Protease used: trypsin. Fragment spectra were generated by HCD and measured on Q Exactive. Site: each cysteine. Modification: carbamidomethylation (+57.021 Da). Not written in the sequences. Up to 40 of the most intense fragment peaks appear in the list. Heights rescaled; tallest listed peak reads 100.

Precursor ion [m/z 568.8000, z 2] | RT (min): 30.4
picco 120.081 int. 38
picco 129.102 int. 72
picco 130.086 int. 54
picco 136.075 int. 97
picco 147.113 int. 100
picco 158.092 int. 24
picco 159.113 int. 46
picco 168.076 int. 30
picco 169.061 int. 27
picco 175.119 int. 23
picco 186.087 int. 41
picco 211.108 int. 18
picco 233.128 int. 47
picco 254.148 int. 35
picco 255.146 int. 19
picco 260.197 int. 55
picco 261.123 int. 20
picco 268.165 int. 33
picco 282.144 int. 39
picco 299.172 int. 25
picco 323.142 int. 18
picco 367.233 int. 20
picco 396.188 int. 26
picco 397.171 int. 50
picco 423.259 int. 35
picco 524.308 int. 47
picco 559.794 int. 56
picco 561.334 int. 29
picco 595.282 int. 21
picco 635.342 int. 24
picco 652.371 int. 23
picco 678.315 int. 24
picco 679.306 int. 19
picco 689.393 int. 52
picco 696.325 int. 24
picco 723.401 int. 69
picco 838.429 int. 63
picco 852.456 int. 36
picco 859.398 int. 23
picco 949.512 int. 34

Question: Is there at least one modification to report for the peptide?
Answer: Modifications to report: none.

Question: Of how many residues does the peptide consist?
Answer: It contains 10 residues.

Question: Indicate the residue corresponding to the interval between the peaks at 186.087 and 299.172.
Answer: Between the peaks lies a gap of 113.085, matching leucine or isoleucine (L/I), for which the residue mass is 113.084.

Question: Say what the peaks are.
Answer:
147.113 y1
260.197 y2
423.259 y3
524.308 y4
652.371 y5
723.401 y6
838.429 y7
186.087 b2
299.172 b3
129.102 y1-H2O
130.086 y1-NH3
635.342 y5-NH3
168.076 b2-H2O
169.061 b2-NH3
282.144 b3-NH3
396.188 b4-H2O
397.171 b4-NH3
595.282 b6-H2O
696.325 b7-H2O
859.398 b8-H2O
158.092 a2
559.794 precursor-H2O(2+)
136.075 Y immonium

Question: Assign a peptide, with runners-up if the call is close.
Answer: {"QGLDAQTYLK": "confident"}

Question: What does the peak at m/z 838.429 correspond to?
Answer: Ion y7 is the peak at m/z 838.429: the last 7 residues (DAQTYLK), charge 1+.

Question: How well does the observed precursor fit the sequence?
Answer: The theoretical m/z is 568.8009, which gives an error of -1.7 ppm.

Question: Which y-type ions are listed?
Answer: y1, y2, y3, y4, y5, y6 and y7.